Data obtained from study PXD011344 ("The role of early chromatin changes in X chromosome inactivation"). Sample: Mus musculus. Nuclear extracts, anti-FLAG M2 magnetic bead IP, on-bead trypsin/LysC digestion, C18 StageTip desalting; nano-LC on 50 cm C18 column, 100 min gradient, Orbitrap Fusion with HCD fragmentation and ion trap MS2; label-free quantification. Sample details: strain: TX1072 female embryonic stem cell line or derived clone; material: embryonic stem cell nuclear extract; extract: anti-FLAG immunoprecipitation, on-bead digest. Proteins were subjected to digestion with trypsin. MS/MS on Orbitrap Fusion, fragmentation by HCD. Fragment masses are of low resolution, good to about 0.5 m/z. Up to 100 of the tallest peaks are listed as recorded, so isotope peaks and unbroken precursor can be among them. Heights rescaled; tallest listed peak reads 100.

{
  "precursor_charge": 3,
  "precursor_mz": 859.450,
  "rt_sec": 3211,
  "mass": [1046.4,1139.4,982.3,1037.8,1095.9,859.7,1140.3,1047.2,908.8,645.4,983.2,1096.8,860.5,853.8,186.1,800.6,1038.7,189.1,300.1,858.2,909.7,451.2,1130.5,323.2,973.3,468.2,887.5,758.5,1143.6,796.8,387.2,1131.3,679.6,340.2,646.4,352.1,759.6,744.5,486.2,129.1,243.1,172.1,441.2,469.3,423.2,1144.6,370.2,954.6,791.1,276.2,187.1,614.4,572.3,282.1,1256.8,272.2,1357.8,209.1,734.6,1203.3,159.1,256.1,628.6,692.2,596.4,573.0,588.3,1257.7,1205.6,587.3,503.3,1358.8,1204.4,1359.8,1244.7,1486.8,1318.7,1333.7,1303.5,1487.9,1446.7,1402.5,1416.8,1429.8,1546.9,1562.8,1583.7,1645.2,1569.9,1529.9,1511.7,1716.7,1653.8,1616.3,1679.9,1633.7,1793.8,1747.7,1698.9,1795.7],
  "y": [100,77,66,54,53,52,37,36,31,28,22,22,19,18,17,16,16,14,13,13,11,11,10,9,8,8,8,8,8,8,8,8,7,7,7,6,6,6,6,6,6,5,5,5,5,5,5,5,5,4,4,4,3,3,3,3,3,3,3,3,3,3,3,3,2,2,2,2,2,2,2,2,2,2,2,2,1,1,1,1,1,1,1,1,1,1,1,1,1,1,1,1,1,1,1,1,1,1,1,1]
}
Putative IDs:
#1 GGGQSVQFTDIETLKQELPTGSRK (99%)
PTMs: none
Elemental formula: C110H182N32O39
Share of listed intensity explained: 54%
Backbone bonds with an ion: 14 of 23
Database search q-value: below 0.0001
Neutral mass: 2575.328 Da
Stretches of unproven order: T9-D10, K15-Q16, P19-K24
Ion assignments:
- y1-H2O, 129.1
- b3, 172.1
- a4, 272.2
- b4-H2O, 282.1
- b4, 300.1
- y6 2+, 323.2
- b5-NH3, 370.2
- b5, 387.2
- b6-H2O, 468.2
- b6, 486.2
- b7, 614.4
- y6, 645.4
- y6 iso1, 646.4
- y12 2+, 679.6
- y7, 758.5
- y14 2+, 800.6
- p-H2O 3+, 853.8
- y8, 887.5
- y16 2+, 908.8
- y17-H2O 2+, 973.3
- y17 2+, 982.3
- y18 2+, 1046.4
- y19 2+, 1095.9
- y20-H2O 2+ or y20-NH3 2+, 1130.5
- y20 2+, 1139.4
- y10, 1143.6
- y10 iso1, 1144.6
- y21 2+, 1203.3
- y11, 1256.8
- y11 iso1, 1257.7
- y12, 1357.8
- y12 iso1, 1358.8
- y13, 1486.8
- y13 iso1, 1487.9